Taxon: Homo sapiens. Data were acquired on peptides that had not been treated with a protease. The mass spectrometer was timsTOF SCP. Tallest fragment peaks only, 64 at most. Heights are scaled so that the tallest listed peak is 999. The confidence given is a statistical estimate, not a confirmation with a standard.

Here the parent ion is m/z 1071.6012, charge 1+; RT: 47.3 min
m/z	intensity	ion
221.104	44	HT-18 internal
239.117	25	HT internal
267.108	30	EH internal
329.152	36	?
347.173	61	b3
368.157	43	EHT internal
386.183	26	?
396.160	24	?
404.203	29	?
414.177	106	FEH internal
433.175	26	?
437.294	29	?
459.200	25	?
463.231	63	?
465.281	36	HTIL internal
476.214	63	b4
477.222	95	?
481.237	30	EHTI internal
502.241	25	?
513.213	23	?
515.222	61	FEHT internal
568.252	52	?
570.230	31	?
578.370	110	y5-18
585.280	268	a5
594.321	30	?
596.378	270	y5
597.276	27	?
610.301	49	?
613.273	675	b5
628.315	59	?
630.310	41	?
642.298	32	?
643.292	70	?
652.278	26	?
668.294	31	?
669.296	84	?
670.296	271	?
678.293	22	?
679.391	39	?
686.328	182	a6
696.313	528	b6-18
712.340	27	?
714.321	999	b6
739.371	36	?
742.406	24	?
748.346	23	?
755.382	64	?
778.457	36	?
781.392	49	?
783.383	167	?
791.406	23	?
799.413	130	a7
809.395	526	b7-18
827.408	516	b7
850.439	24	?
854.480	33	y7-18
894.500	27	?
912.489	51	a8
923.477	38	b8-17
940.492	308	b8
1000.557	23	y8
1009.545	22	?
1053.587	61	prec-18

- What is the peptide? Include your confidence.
  AQFEHTILL
Estimated probability: 99%
Other candidates: none found

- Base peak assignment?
  m/z 714.321 is b6: the first 6 residues (AQFEHT), charge 1+.

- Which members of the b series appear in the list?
  b3, b4, b5, b6, b7 and b8.